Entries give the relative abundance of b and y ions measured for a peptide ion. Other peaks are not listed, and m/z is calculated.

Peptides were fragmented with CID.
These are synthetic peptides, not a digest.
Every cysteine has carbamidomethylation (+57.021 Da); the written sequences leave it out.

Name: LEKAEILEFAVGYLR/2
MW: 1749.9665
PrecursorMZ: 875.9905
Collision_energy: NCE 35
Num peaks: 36
288.203 56 y2
371.229 60 b3
399.242 13 b7++
413.235 12 y7++
442.266 180 b4
451.266 142 y3
477.756 10 y8++
508.288 573 y4
534.298 22 y9++
537.297 30 b9++
571.309 181 b5
607.356 411 y5
622.350 27 b11++
650.861 49 b12++
655.361 47 y11++
678.393 509 y6
684.393 521 b6
690.880 39 y12++
754.927 746 y13++
788.935 159 b14++
797.477 495 b7
819.448 205 y14++
825.462 752 y7
926.519 312 b8
954.504 740 y8
1067.588 999 y9
1073.588 320 b9
1144.625 287 b10
1180.672 539 y10
1243.693 519 b11
1300.715 179 b12
1309.715 484 y11
1380.752 427 y12
1463.778 130 b13
1508.847 60 y13
1576.862 186 b14

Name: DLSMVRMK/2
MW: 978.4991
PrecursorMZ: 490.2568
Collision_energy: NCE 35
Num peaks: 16
147.113 19 y1
229.118 188 b2
267.165 6 y4++
278.153 62 y2
316.150 130 b3
332.685 50 y5++
376.201 767 y6++
417.204 36 b7++
432.743 999 y7++
434.254 220 y3
533.323 358 y4
546.259 18 b5
664.363 367 y5
702.360 113 b6
751.395 911 y6
833.401 113 b7

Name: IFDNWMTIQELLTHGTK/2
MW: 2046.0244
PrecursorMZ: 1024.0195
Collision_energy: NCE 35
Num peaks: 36
305.182 57 y3
376.187 20 b3
442.241 158 y4
490.230 67 b4
543.289 329 y5
570.325 7 y10++
620.848 21 y11++
656.373 281 y6
676.309 175 b5
686.369 53 y12++
769.457 292 y7
779.408 135 y13++
807.349 74 b6
836.430 586 y14++
893.943 480 y15++
898.499 386 y8
900.443 43 b15++
908.397 71 b7
950.967 53 b16++
967.477 211 y16++
1026.558 27 y9
1139.642 491 y10
1149.540 44 b9
1240.690 999 y11
1278.582 93 b10
1371.730 779 y12
1391.666 94 b11
1504.750 39 b12
1557.809 130 y13
1605.798 19 b13
1671.852 26 y14
1742.857 75 b14
1786.879 40 y15
1799.879 24 b15
1900.926 19 b16
1933.948 1 y16

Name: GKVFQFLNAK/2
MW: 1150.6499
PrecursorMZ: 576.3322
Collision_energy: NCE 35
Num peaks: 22
186.124 205 b2
218.150 42 y2
285.192 182 b3
332.193 132 y3
354.197 1 b6++
360.706 5 y6++
432.261 140 b4
434.240 5 y7++
445.277 125 y4
467.761 2 b8++
483.774 8 y8++
503.279 11 b9++
547.821 73 y9++
560.319 63 b5
592.345 281 y5
707.388 60 b6
720.404 296 y6
820.472 140 b7
867.472 999 y7
934.515 42 b8
966.541 769 y8
1005.552 85 b9

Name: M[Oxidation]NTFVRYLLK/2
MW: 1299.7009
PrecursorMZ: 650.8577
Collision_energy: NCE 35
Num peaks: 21
260.197 248 y2
262.086 121 b2
363.133 47 b3
373.281 99 y3
383.189 21 b6++
464.721 104 b7++
510.202 36 b4
520.319 84 y8++
521.263 118 b8++
536.344 115 y4
577.805 164 b9++
609.270 52 b5
692.445 247 y5
765.371 133 b6
791.514 245 y6
928.435 195 b7
938.582 289 y7
1039.630 146 y8
1041.519 896 b8
1153.673 26 y9
1154.603 999 b9